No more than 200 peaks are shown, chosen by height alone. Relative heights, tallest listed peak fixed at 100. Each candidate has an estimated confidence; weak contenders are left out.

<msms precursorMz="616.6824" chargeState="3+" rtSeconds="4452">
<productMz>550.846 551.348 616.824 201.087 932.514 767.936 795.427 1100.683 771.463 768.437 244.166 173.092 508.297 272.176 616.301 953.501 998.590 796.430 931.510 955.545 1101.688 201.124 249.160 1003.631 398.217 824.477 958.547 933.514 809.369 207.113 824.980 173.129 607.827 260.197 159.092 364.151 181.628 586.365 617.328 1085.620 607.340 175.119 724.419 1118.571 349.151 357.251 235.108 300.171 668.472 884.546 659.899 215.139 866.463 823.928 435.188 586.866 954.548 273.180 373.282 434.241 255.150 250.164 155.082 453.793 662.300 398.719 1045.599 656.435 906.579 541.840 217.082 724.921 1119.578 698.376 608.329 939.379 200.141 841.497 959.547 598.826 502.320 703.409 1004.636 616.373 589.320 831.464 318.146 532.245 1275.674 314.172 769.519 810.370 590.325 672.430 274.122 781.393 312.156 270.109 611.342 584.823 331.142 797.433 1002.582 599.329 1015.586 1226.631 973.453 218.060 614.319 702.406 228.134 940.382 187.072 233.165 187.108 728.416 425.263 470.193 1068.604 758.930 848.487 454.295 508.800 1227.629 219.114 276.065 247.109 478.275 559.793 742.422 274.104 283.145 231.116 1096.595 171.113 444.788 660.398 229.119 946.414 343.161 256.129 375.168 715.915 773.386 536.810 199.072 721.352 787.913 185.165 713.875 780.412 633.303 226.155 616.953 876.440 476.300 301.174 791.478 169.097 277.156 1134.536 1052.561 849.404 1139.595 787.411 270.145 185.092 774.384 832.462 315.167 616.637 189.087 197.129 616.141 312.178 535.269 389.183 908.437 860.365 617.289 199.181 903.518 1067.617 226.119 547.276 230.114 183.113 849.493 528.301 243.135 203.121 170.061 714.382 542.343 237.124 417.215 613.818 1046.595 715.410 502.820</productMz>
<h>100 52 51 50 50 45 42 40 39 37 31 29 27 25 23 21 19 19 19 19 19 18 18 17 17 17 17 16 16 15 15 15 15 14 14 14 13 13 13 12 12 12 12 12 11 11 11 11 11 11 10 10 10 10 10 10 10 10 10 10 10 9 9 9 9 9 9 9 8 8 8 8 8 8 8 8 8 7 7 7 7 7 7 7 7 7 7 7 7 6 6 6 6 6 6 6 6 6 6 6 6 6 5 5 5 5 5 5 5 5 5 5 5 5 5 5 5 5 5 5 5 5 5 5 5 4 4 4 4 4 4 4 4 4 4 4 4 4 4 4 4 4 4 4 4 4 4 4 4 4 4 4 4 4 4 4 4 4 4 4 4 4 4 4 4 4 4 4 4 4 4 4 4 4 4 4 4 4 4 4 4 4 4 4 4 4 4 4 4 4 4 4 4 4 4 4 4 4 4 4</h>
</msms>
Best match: AEISEFAPPHTPVVLIK (0.99)
Elemental formula: C87H138N20O24; Monoisotopic mass: 1847.0193 Da; Mass error: +3.3 ppm; Bond coverage: 12 of 16; Neutral mass: 1847.025 Da; Order taken from the database: A1-E2, P12-V14, I16-K17
Annotated peaks: a2+ (173.092), b2+ (201.087), y2+ (260.197), b3+ (314.172), internal-SEF (364.151), y3+ (373.282), internal-SEFA (435.188), y8-H2O++ (444.788), y8++ (453.793), y8++ 13C (454.295), y9++ (502.320), y9++ 13C (502.820), y10-H2O++ (541.840), y10-H2O++ 13C (542.343), y10++ (550.846), y10++ 13C (551.348), y11++ (586.365), y11++ 13C (586.866), y12++ (659.899), y12++ 13C (660.398), y6+ (668.472), y13-H2O++ (715.410), y13-H2O++ 13C (715.915), y13++ (724.419), y13++ 13C (724.921), y14-H2O++ (758.930), y14++ (767.936), y14++ 13C (768.437), y7+ (769.519), y15++ (824.477), y15++ 13C (824.980), y8+ (906.579), y9+ (1003.631), y9+ 13C (1004.636), y10+ (1100.683), y10+ 13C (1101.688)

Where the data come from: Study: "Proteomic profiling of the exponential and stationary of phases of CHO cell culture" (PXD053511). Taxonomy: Cricetulus griseus. Sample conditions: strain: CHO-K1GS (non-antibody producing); material: cell pellet; medium: CD FortiCHO with 4 mM L-glutamine; treatment: cycloheximide before harvest; dose: 100 µg/ml for 5 min; time: 96 h (exponential phase). Enzyme used for proteolysis: trypsin. Fragmentation was carried out by HCD, with Orbitrap Eclipse as the instrument.